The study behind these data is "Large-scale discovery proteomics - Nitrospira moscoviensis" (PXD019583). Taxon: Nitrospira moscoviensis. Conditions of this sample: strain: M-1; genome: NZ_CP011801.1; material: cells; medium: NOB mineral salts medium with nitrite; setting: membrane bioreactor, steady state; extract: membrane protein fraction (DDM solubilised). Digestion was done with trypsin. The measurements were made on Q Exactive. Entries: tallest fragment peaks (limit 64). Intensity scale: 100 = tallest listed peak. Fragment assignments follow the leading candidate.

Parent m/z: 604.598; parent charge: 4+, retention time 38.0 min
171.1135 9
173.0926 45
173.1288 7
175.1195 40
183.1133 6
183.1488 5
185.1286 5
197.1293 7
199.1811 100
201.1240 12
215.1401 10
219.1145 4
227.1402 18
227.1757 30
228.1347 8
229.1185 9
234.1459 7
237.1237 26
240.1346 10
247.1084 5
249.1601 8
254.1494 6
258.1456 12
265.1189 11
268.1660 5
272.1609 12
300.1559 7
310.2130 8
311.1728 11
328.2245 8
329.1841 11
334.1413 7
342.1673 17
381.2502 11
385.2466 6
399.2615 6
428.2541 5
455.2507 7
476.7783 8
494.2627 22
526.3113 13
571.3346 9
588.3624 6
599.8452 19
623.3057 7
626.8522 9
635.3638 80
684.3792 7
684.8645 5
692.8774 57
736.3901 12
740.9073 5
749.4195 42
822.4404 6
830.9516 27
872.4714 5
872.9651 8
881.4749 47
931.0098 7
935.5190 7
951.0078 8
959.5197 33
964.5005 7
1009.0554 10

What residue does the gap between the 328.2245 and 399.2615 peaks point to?
Subtraction gives 71.0370, which matches the residue mass of alanine (A) (71.0371).

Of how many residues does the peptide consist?
It contains 22 residues.

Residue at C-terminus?
Arginine (R).

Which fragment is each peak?
internal-AV	171.1135
internal-TA	173.0926
internal-VT-CO	173.1288
y1	175.1195
internal-VT-H2O	183.1133
internal-IT-H2O	197.1293
a2	199.1811
internal-VT	201.1240
internal-IT	215.1401
internal-AF	219.1145
b2	227.1757
internal-AVG	228.1347
internal-LD	229.1185
internal-TY-CO	237.1237
internal-GVT-H2O	240.1346
internal-TY-H2O	247.1084
internal-TAV-H2O	254.1494
internal-GVT	258.1456
internal-TY	265.1189
internal-TAV	272.1609
internal-LDA	300.1559
b3-H2O	310.2130
b3	328.2245
internal-TAVG	329.1841
internal-DAF	334.1413
b4-H2O	381.2502
internal-ITAV	385.2466
b4	399.2615
y8++	476.7783
y9++	526.3113
y5-NH3	571.3346
y5	588.3624
y10++	599.8452
y11-NH3++	626.8522
y11++	635.3638
y12++	692.8774
y13-NH3++	740.9073
y13++	749.4195
y14-NH3++	822.4404
y14++	830.9516
y15-H2O++	872.4714
y15-NH3++	872.9651
y15++	881.4749
y16++	931.0098
y8-NH3	935.5190
y17-NH3++	951.0078
y17++	959.5197
y18++	1009.0554

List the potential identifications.
LITAVGVTYLDAFVNHLSAVRR (prob. 99%)

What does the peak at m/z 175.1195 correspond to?
The signal at m/z 175.1195 corresponds to y1, namely the last residue (R), charge 1+.